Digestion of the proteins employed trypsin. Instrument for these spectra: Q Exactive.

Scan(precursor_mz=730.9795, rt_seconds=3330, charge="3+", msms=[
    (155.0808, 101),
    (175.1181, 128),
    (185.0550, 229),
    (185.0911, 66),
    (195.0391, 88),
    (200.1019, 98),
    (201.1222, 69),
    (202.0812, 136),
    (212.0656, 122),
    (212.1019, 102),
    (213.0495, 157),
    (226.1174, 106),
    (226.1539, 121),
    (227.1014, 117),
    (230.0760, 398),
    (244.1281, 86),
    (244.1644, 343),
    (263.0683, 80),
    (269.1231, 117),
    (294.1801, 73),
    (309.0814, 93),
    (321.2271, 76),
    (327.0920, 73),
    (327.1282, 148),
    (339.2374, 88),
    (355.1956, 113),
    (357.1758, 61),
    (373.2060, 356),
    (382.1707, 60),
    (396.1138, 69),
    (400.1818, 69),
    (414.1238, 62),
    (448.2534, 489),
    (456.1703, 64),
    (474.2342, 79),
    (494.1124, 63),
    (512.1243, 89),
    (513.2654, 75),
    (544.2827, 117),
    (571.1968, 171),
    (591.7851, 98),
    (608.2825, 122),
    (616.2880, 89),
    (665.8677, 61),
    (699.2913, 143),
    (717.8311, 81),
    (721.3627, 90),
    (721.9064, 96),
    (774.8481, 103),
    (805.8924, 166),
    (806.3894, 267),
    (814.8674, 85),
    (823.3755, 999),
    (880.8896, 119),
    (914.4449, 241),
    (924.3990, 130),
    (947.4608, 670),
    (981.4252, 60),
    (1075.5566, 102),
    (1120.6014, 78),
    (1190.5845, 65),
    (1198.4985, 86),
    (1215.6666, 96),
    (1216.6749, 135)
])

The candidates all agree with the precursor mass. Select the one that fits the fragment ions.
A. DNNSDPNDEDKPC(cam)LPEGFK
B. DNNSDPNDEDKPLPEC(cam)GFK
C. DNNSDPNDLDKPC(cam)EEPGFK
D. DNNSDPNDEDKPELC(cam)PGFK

DNNSDPNDEDKPELC(cam)PGFK, listed as D. Per candidate, the matched b and y ions number 12 for A, 12 for B, 9 for C and 15 for D.

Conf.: very high, 99%
Ion assignments: 294.1801 y2, 448.2534 y4, 608.2825 y5, 721.3627 y6, 947.4608 y8, 474.2342 y8^2+, 1075.5566 y9, 1190.5845 y10, 717.8311 y12^2+, 774.8481 y13^2+, 823.3755 y14^2+, 880.8896 y15^2+, 924.3990 y16^2+, 981.4252 y17^2+, 230.0760 b2, 814.8674 y14-17^2+, 212.0656 b2-18, 213.0495 b2-17, 327.0920 b3-17, 414.1238 b4-17, 202.0812 a2, 155.0808 int. PG, 212.1019 int. PN, 226.1539 int. KP, 227.1014 int. PE, 244.1281 int. DK, 327.1282 int. DPN, 355.1956 int. KPE, 456.1703 int. PNDE, 571.1968 int. PNDED, 699.2913 int. PNDEDK